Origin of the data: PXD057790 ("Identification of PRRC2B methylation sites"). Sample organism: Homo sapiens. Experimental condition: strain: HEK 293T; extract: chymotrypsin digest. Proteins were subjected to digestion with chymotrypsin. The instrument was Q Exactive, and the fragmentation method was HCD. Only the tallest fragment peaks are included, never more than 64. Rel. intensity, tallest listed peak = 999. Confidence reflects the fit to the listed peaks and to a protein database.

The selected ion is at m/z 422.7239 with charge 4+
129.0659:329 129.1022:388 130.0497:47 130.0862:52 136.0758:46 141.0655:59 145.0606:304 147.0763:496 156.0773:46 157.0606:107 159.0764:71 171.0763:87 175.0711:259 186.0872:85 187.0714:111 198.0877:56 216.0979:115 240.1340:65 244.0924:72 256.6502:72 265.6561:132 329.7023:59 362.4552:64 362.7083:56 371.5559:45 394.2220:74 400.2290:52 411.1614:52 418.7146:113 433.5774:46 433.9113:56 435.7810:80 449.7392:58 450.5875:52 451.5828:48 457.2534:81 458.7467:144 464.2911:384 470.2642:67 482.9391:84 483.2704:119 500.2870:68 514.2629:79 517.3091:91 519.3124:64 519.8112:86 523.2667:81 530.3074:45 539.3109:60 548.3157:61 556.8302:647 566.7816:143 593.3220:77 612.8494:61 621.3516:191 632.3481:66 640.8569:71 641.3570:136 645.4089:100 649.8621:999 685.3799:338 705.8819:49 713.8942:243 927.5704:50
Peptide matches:
- SSSGAGEGQGPKKQTRL (prob. 99%)
Modifications: none; Calculated monoisotopic mass: 1686.8649 Da; Precursor mass error: +0.9 ppm; Intensity explained: 67%; Bonds covered: 10 of 16; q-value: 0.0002; Precursor neutral mass: 1686.866 Da
Assigned peaks: internal-GA 129.0659, internal-SG 145.0606, a2 147.0763, b2-H2O 157.0606, internal-GE-CO 159.0764, b2 175.0711, internal-GQ 186.0872, internal-GE 187.0714, internal-SGA-H2O 198.0877, internal-SGA 216.0979, b3-H2O 244.0924, y10+++ 371.5559, y12+++ 433.5774, y12+++ isotope 433.9113, y7++ 435.7810, y13+++ 457.2534, y8++ 464.2911, y4-NH3 500.2870, y4 517.3091, y9-H2O++ 519.3124, y9-NH3++ 519.8112, y10-NH3++ 548.3157, y10++ 556.8302, y11++ 621.3516, y12-H2O++ 640.8569, y5 645.4089, y12++ 649.8621, y13++ 685.3799, y14++ 713.8942, y8 927.5704